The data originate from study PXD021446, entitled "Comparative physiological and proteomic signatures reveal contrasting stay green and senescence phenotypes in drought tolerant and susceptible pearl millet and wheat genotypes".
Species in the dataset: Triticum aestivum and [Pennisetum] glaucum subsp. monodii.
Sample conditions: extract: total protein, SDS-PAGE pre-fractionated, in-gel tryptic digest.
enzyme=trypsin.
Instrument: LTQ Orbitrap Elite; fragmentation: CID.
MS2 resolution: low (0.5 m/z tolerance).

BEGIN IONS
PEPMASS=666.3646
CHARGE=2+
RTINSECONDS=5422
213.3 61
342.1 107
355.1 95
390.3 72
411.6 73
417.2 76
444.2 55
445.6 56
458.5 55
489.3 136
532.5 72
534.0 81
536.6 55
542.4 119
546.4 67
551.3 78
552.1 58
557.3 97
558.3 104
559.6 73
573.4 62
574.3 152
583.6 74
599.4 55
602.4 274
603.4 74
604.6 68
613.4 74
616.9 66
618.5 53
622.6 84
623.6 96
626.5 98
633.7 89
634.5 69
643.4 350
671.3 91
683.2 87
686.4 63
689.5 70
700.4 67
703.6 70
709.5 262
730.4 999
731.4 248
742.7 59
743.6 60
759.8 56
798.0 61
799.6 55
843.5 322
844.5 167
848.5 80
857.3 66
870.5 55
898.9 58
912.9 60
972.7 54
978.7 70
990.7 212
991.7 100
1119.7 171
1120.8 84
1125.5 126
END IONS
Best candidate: VLEFLSPELER, probability 99%
Chemical formula: C61H98N14O19
Calculated monoisotopic mass: 1330.7133 Da
Mass error: +1.0 ppm
Share of listed intensity explained: 50%
Neutral mass: 1330.715 Da
Fragment annotation: 213.3 [b2] | 342.1 [b3] | 417.2 [y3] | 489.3 [b4] | 546.4 [y4] | 602.4 [b5] | 603.4 [b5 iso1] | 616.9 [y10++] | 643.4 [y5] | 689.5 [b6] | 730.4 [y6] | 731.4 [y6 iso1] | 843.5 [y7] | 844.5 [y7 iso1] | 990.7 [y8] | 991.7 [y8 iso1] | 1119.7 [y9] | 1120.8 [y9 iso1]